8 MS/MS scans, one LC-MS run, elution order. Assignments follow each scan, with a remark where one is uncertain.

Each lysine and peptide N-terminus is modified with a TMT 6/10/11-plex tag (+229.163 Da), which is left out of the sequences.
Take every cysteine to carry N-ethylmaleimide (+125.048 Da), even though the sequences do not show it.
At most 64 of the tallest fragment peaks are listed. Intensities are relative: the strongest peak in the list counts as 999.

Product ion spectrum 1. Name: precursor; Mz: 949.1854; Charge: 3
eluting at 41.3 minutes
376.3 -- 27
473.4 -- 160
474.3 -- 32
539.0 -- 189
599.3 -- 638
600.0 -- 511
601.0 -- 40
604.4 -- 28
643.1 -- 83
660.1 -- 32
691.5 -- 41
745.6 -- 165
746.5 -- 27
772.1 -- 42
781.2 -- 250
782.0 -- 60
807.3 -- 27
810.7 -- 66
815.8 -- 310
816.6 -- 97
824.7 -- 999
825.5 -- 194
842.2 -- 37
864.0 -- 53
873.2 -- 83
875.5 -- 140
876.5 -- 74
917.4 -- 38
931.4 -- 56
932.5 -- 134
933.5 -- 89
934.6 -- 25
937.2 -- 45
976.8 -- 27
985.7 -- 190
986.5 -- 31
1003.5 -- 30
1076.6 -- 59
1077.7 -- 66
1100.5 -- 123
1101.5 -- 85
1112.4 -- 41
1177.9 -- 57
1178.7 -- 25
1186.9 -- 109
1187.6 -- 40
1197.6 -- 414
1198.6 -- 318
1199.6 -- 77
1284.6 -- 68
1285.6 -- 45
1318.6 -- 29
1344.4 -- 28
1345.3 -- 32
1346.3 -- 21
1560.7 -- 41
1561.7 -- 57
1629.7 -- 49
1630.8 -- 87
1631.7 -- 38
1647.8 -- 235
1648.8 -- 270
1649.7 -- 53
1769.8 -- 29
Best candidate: KNLFDNQGNASPPAGPSSMPK with an M+1 precursor
Certainty: very high, 98%
Modifications: only the fixed ones; Chemical formula: C116[13C]12H205N30[15N]3O37S; Residues the ladder does not order: K1-D5, N6-Q7, G8-N9, P16-S17
Fragment annotation:
y1: 376.3
y2: 473.4
y3: 604.4
y4: 691.5
y6: 875.5
y7: 932.5
y8: 1003.5
y9: 1100.5
y10: 1197.6
y10++: 599.3
y11: 1284.6
y11++: 643.1
b5: 1076.6
b5++: 539.0
b7: 1318.6
b7++: 660.1
b9++: 745.6
b10: 1560.7
b10++: 781.2
b11: 1647.8
b11++: 824.7
b12++: 873.2
b15++: 985.7
b17++: 1077.7
b19++: 1186.9
b12-H2O++: 864.0
y2 13C: 474.3
y6 13C: 876.5
y7 13C: 933.5
y9 13C: 1101.5
y10 13C: 1198.6
y11 13C: 1285.6
b11 13C: 1648.8

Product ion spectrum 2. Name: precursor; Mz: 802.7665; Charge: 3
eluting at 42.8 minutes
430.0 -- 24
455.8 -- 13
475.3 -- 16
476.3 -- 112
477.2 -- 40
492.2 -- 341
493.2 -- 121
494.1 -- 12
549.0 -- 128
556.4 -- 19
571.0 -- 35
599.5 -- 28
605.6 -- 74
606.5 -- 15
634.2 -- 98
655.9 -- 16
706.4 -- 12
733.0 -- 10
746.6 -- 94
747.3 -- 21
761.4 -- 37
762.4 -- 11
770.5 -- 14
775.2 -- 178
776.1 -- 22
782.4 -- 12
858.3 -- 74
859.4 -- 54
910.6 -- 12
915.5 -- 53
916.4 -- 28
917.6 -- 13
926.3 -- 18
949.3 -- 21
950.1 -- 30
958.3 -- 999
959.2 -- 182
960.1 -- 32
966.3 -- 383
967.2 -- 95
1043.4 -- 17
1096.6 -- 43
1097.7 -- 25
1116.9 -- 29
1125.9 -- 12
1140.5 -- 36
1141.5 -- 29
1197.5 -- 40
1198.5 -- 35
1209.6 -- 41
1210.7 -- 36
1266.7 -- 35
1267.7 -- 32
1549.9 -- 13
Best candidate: RGLP(+15.99)GALGEIGPQGPPGDP(+15.99)GFR
Certainty: moderate, 65%
Alternatives: RGLP(+15.99)GALGEIGPQGPP(+15.99)GDPGFR, very low, 10%; none of these, very low, 25%
Too few site-determining ions to place the modification firmly.
Fragment annotation under the best match:
y4: 492.2
y7: 761.4
y8: 858.3
y9: 915.5
y10: 1043.4
y11: 1140.5
y11++: 571.0
y12: 1197.5
y12++: 599.5
b7: 910.6
b9: 1096.6
b9++: 549.0
b10: 1209.6
b11: 1266.7
b11++: 634.2
b13++: 746.6
b14++: 775.2
b18++: 958.3
y4 13C: 493.2
y7 13C: 762.4
y9 13C: 916.4
b9 13C: 1097.7
y11 13C: 1141.5
y12 13C: 1198.5
b10 13C: 1210.7
b11 13C: 1267.7

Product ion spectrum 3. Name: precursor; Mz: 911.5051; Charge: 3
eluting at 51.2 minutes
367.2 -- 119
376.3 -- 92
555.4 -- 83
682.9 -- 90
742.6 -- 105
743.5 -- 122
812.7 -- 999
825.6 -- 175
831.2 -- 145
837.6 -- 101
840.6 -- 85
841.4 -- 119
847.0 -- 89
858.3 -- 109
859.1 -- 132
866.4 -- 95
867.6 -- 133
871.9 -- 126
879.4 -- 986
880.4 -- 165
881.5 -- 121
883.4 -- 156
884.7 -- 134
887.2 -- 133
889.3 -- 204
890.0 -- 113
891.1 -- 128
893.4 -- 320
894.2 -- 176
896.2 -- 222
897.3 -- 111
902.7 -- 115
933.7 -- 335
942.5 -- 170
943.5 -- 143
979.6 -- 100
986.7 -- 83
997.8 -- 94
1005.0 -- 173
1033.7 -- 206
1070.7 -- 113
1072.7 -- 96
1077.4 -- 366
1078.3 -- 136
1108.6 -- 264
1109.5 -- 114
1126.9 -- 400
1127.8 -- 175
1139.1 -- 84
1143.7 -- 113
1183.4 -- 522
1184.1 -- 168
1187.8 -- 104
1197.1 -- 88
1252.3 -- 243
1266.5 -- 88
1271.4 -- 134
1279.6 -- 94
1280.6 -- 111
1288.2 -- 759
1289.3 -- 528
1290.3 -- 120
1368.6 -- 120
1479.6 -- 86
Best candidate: HLVSAELEVRPAEEPCAVAK with an M+1 precursor
Certainty: very high, 99%
Modifications: only the fixed ones; Chemical formula: C115[13C]8H201N29[15N]2O36S; Residues the ladder does not order: A5-E6, V9-R10, P11-E13, P15-A19
Fragment annotation:
y1: 376.3
y6: 942.5
y10: 1368.6
y12++: 812.7
y14++: 933.7
y16++: 1033.7
y17++: 1077.4
y18++: 1126.9
y19++: 1183.4
b1: 367.2
b6: 866.4
b7: 979.6
b8: 1108.6
b10++: 682.9
b13++: 831.2
b8 13C: 1109.5

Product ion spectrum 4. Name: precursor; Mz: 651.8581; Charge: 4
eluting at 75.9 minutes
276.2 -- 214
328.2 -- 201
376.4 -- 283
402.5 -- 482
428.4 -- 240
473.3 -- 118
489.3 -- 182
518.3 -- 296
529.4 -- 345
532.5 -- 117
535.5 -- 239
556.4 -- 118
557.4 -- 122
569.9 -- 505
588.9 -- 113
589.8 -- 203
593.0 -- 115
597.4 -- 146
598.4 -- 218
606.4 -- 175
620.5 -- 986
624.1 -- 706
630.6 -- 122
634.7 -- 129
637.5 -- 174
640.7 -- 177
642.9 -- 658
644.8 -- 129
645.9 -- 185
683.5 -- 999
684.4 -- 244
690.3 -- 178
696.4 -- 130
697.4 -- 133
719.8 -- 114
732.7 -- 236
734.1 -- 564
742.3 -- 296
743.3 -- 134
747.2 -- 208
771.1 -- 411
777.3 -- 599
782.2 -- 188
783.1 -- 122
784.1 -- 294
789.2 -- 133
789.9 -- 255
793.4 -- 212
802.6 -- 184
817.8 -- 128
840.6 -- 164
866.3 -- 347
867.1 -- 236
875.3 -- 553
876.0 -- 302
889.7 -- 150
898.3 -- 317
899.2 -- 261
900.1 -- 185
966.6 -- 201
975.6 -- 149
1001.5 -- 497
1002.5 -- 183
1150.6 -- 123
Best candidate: LTLYD(-18.01)IAHTPGVAADLSHIETR
Certainty: high, 85%
Alternatives: LT(-18.01)LYDIAHTPGVAADLSHIETR, very low, 5%
Too few site-determining ions to place the modification firmly.
Modifications: dehydration on D5; Chemical formula: C114[13C]4H187N30[15N]O35; Residues the ladder does not order: L1-L3, Y4-A7, A13-D15, I19-E20, T21-R22
Fragment annotation under the best match:
y2: 276.2
y4: 518.3
y5++: 328.2
y6: 742.3
y7++: 428.4
y11++: 606.4
y12++: 634.7
y14++: 734.1
y15++: 802.6
y15+++: 535.5
b3: 557.4
b7: 1001.5
b8++: 569.9
b9++: 620.5
b11++: 697.4
b12++: 747.2
b15++: 875.3
b17++: 975.6
b20+++: 777.3
b17-H2O++: 966.6
a3: 529.4
y13++ or y19+++: 683.5
y6 13C: 743.3
b7 13C: 1002.5

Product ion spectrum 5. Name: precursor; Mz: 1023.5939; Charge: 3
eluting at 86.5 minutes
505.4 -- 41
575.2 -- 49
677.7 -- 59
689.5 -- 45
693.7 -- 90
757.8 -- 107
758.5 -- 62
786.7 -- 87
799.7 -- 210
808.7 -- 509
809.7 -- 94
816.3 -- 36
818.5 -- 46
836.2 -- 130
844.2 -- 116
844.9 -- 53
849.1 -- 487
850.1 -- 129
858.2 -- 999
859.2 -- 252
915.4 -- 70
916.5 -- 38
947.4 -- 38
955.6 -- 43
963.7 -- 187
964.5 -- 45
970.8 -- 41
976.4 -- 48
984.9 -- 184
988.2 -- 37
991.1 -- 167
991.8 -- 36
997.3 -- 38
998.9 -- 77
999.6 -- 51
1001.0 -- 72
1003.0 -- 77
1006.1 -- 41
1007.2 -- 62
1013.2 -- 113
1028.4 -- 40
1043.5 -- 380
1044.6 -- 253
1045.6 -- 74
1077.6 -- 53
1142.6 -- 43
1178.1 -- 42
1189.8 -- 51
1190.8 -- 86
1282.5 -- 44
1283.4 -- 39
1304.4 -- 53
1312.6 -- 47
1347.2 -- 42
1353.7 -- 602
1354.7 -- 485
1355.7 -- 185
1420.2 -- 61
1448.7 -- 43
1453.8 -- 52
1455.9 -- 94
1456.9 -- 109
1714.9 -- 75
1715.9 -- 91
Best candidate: SEEIQVIKETVPNVPQEALEK with an M+1 precursor
Certainty: high, 95%
Modifications: only the fixed ones; Chemical formula: C128[13C]12H234N29[15N]3O43; Residues the ladder does not order: S1-E3, I4-Q5, P12-N13, P15-Q16, A18-L19, E20-K21
Fragment annotation:
y2: 505.4
y4: 689.5
y5: 818.5
y7: 1043.5
y8: 1142.6
y10: 1353.7
y10++: 677.7
b3: 575.2
b5: 816.3
b6: 915.4
b7: 1028.4
b8++: 693.7
b9++: 757.8
b10++: 808.7
b11: 1714.9
b11++: 858.2
b13++: 963.7
b14++: 1013.2
b19++: 1282.5
b10-H2O++: 799.7
b11-H2O++: 849.1
b6 13C: 916.5
y7 13C: 1044.6
y10 13C: 1354.7
b11 13C: 1715.9

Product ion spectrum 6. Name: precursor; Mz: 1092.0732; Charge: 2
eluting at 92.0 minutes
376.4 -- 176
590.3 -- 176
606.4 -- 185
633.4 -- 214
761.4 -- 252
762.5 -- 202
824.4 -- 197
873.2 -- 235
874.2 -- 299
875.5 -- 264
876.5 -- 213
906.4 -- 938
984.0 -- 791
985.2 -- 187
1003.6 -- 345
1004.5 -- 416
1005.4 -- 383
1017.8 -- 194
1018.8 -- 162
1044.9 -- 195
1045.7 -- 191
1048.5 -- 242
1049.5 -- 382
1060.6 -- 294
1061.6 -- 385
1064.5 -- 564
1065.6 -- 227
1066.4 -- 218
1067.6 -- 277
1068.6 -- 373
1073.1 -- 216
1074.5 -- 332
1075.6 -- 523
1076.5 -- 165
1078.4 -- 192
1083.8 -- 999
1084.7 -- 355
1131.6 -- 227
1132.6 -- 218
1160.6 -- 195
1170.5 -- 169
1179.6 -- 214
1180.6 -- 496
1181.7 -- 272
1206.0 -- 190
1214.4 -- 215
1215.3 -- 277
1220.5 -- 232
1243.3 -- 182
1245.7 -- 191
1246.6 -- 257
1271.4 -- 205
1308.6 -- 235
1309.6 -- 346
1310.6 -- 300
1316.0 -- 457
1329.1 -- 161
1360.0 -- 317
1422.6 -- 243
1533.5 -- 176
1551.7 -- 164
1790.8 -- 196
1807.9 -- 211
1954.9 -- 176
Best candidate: FQQQLEQLNSMGFINR with an M+1 precursor
Certainty: very low, 35%
Alternatives: FQQQLEQ(+0.98)LNSMGFINR, very low, 15%; FQQQLEQLNAM(+15.99)GFLNR with an M+1 precursor, very low, 10%; FQQQLEQLN(+0.98)SMGFINR, very low, 10%; none of these, very low, 30%
Fragment annotation under the best match:
y5: 606.4
y7: 824.4
y10: 1179.6
y10++: 590.3
y11: 1308.6
b3: 633.4
b4: 761.4
b6: 1003.6
b7: 1131.6

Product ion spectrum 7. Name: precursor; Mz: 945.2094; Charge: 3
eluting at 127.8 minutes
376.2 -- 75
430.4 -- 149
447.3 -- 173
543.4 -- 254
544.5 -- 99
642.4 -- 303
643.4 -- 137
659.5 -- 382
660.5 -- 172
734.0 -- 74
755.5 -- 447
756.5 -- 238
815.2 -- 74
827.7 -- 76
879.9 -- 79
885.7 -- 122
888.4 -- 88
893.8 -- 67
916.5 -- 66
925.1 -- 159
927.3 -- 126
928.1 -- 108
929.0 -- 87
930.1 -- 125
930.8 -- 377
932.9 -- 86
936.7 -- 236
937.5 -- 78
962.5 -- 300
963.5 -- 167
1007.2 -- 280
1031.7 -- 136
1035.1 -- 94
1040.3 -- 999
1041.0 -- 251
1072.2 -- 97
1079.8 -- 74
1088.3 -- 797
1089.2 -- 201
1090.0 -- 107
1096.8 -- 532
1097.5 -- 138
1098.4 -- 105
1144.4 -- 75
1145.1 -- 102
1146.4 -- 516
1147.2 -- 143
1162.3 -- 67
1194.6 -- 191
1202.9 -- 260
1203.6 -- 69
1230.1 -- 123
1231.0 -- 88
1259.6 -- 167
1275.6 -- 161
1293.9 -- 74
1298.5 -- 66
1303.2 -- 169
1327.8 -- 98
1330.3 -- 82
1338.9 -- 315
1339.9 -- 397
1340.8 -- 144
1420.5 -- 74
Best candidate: SLLVIPNTLAVNAAQDSTDLVAK with a sodium ion in place of a proton (+21.982 Da); the site is not settled
Certainty: high, 90%
Fragment annotation:
y1: 376.2
y2: 447.3
y4: 659.5
y7: 962.5
y10: 1298.5
y14++: 827.7
y18++: 1040.3
y19++: 1096.8
y20++: 1146.4
y21++: 1202.9
y22++: 1259.6
b2: 430.4
b3: 543.4
b4: 642.4
b5: 755.5
b16++: 936.7
b19++: 1088.3
b22++: 1230.1
b3 13C: 544.5
b4 13C: 643.4
y4 13C: 660.5
y7 13C: 963.5

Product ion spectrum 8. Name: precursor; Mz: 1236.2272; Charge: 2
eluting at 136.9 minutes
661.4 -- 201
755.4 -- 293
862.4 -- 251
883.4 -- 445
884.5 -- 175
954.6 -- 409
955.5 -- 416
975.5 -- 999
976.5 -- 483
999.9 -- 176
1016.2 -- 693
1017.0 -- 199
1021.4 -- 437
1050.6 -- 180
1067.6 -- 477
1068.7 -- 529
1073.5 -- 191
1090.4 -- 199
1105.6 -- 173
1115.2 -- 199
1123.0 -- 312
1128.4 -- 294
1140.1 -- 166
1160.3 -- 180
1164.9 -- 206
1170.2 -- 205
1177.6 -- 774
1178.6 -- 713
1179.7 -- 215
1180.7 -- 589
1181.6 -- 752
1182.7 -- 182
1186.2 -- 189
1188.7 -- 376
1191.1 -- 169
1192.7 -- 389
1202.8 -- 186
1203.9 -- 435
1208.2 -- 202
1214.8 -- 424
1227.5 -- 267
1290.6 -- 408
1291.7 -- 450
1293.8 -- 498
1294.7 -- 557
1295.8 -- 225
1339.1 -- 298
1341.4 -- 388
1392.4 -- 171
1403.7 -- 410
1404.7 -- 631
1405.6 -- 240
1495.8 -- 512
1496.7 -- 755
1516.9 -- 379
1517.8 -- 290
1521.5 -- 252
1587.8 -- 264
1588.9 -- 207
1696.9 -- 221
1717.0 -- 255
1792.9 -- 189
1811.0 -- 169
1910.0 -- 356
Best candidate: LQNGLQALLISDLSNVEGK with an M+1 precursor
Certainty: high, 85%
Alternatives: LQNGLQ(+0.98)ALLISDLSNVEGK, very low, 5%
Deamidation and a 13C precursor both add about 1 Da.
Modifications: only the fixed ones; Chemical formula: C103[13C]8H190N26[15N]2O34; Residues the ladder does not order: L1-L5, S14-N15, V16-K19
Fragment annotation under the best match:
y4: 661.4
y6: 862.4
y7: 975.5
y8: 1090.4
y9: 1177.6
y10: 1290.6
y11: 1403.7
y12: 1516.9
y13: 1587.8
b5: 755.4
b6: 883.4
b7: 954.6
b8: 1067.6
b9: 1180.7
b10: 1293.8
b12: 1495.8
y8-NH3: 1073.5
y15-H2O: 1811.0
b8-NH3: 1050.6
b15-NH3: 1792.9
b6 13C: 884.5
y7 13C: 976.5
y9 13C: 1178.6
y12 13C: 1517.8
y13 13C: 1588.9

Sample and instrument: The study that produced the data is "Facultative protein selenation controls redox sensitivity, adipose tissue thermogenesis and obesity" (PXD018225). The analysed material came from Mus musculus. The sample was digested using trypsin. Note that the data were acquired on LTQ Orbitrap Velos with CID fragmentation. Fragments were measured at unit resolution, so match them within 0.5 m/z.